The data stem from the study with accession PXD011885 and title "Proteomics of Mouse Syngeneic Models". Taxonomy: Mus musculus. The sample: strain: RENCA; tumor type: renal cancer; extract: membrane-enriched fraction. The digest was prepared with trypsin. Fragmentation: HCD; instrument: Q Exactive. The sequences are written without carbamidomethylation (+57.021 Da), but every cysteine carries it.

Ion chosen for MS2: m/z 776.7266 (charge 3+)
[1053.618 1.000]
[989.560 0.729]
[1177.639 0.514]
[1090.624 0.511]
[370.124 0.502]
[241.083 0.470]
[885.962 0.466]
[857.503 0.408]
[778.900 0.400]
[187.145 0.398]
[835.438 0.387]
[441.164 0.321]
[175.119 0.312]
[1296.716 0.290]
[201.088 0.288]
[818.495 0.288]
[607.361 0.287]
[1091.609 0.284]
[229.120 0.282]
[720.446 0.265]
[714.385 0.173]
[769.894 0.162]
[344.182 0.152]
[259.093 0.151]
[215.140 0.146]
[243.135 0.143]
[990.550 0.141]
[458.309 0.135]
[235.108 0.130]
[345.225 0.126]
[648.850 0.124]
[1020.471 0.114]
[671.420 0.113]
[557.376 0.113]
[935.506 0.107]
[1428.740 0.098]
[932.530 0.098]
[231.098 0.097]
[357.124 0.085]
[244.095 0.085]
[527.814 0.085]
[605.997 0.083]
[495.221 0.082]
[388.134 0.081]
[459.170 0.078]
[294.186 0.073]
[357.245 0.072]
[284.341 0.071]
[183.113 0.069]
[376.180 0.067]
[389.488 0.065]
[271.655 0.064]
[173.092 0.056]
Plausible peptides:
1) EEEAVTIEMNEPVHLTFALR, 99%
PTMs: none | Elemental formula: C102H162N26O34S | Theoretical neutral mass: 2327.1467 Da | Precursor mass error: +4.8 ppm | Share of listed intensity explained: 62% | Backbone bonds with an ion: 13 of 19 | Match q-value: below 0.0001 | Residues the ladder does not order: N10-E11, P12-V13, T16-L19
Interpreted peaks: 173.09 is int. EA-CO | 175.12 is y1 | 187.15 is int. TI-CO | 201.09 is int. EA | 215.14 is int. TI | 231.10 is a2 | 241.08 is b2-H2O | 243.14 is int. IE | 244.10 is int. NE | 259.09 is b2 | 344.18 is int. TIE | 370.12 is b3-H2O | 388.13 is b3 | 441.16 is b4-H2O | 459.17 is b4 | 607.36 is y5 | 648.85 is y11++ | 714.39 is y12++ | 720.45 is y6 | 769.89 is y13-H2O++ | 778.90 is y13++ | 835.44 is y14++ | 857.50 is y7 | 885.96 is y15++ | 935.51 is y16++ | 1053.62 is y9 | 1296.72 is y11